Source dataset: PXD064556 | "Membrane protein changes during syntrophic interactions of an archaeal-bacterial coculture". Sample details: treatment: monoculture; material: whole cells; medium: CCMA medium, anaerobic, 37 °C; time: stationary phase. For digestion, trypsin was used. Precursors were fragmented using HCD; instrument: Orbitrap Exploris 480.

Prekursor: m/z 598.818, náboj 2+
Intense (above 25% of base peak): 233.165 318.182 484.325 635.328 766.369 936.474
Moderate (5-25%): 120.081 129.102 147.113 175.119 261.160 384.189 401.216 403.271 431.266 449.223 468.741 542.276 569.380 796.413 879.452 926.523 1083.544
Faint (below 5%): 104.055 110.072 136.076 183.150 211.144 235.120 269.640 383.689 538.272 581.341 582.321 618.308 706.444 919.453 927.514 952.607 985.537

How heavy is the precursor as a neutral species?
M = (m/z − 1.00728) × 2 = 1195.621 Da.

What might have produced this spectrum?
IFGLMPHPER - very strong

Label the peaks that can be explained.
175.119 (y1); 401.216 (y3); 538.272 (y4); 635.328 (y5); 766.369 (y6); 383.689 (y6++); 879.452 (y7); 936.474 (y8); 468.741 (y8++); 1083.544 (y9); 542.276 (y9++); 261.160 (b2); 318.182 (b3); 431.266 (b4); 796.413 (b7); 384.189 (y3-NH3); 919.453 (y8-NH3); 233.165 (a2); 403.271 (a4); 235.120 (internal PH); 449.223 (internal FGLM); 104.055 (immonium M); 110.072 (immonium H); 120.081 (immonium F)

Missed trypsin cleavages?
Missed cleavages: none.

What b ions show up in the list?
b2, b3, b4 and b7.